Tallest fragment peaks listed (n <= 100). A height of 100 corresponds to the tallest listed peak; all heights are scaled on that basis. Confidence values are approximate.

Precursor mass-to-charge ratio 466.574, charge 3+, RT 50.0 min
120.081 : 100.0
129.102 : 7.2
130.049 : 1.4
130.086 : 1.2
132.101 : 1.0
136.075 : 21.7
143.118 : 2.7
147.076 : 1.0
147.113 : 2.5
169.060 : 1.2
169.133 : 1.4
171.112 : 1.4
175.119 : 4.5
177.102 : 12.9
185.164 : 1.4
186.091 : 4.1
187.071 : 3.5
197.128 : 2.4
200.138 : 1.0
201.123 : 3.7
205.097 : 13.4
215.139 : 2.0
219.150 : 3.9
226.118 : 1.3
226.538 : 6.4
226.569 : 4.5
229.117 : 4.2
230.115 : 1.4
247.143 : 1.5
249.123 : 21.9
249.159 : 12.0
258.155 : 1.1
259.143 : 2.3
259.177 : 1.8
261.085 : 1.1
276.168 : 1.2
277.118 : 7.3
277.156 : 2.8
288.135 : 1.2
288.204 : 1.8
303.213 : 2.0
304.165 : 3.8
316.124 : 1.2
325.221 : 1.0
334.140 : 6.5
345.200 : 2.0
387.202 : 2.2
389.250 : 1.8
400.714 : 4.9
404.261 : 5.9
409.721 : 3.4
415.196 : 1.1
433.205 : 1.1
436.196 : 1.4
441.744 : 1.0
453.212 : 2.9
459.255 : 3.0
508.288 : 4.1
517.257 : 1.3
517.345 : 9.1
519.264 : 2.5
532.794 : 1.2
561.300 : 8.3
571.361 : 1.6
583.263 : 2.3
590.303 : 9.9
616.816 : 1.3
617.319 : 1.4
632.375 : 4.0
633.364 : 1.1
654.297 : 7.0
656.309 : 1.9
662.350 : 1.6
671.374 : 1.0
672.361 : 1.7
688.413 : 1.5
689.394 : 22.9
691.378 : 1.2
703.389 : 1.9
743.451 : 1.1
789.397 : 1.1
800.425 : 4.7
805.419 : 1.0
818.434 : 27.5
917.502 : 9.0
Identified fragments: 120.081 = F immonium | 818.434 = y7 | 689.394 = y6 | 249.123 = a2 | 205.097 = internal GF | 177.102 = internal GF-CO | 517.345 = y4 | 917.502 = y8 | 561.300 = y10(2+) | 277.118 = b2 | 129.102 = y1-H2O | 334.140 = b3 | 404.261 = y3 | 400.714 = y7-H2O(2+) | 800.425 = y7-H2O | 229.117 = internal VE | 632.375 = y5 | 219.150 = internal FV-CO | 304.165 = internal GFV | 201.123 = internal VE-CO | 187.071 = internal EG | 409.721 = y7(2+) | 459.255 = y8(2+) | 147.113 = y1 | 197.128 = internal IT-H2O | 215.139 = internal IT | 345.200 = y6(2+) | 303.213 = y2 | 259.177 = y4(2+) | 672.361 = y6-NH3 | 247.143 = internal FV | 617.319 = y11-H2O(2+) iso1 | 616.816 = y11-H2O(2+) | 169.060 = internal EG-H2O | 532.794 = y9(2+) | 130.086 = y1-NH3 | 258.155 = internal TR | 433.205 = internal EGFV
Plausible peptides: {"FEGFVEGDITRK": 0.99}
Modified residues: none; Formula: C63H96N16O20; Calculated mass: 1396.6987 Da; Intensity explained: 70%; Backbone bonds with an ion: 10 of 11; Measured neutral mass: 1396.700 Da; Cleavage: one end was not made by the enzyme

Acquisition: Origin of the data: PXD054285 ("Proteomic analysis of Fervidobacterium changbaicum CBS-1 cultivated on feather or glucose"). Source organism: Fervidobacterium changbaicum. The sample: strain: CBS-1; genome: CP026721. Digest: trypsin. Acquisition instrument: Orbitrap Exploris 480.